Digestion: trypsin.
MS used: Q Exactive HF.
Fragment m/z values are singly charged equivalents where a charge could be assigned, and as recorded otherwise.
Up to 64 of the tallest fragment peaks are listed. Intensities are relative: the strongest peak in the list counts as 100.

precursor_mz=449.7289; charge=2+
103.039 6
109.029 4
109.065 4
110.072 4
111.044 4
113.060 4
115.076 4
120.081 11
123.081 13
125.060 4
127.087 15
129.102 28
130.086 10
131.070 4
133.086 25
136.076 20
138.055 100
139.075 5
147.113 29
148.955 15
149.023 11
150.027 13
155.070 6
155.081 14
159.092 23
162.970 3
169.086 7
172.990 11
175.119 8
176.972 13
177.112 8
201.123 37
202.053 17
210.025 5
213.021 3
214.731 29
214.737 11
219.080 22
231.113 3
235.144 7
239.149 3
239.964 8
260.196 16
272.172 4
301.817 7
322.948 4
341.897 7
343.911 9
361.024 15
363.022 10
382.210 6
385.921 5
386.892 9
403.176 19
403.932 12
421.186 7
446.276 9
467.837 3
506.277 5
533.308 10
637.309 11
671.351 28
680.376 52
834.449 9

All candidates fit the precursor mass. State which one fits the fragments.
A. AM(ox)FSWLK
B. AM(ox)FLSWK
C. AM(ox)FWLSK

A, that is, AM(ox)FSWLK. Per candidate, the matched b and y ions number 6 for A, 4 for B and 4 for C.

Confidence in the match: firm
Peak assignments:
  147.113 y1
  260.196 y2
  446.276 y3
  533.308 y4
  680.376 y5
  219.080 b2
  129.102 y1-H2O
  130.086 y1-NH3
  155.081 b2-CH4SO
  403.176 internal FSW-H2O
  421.186 internal FSW
  120.081 immonium F
  159.092 immonium W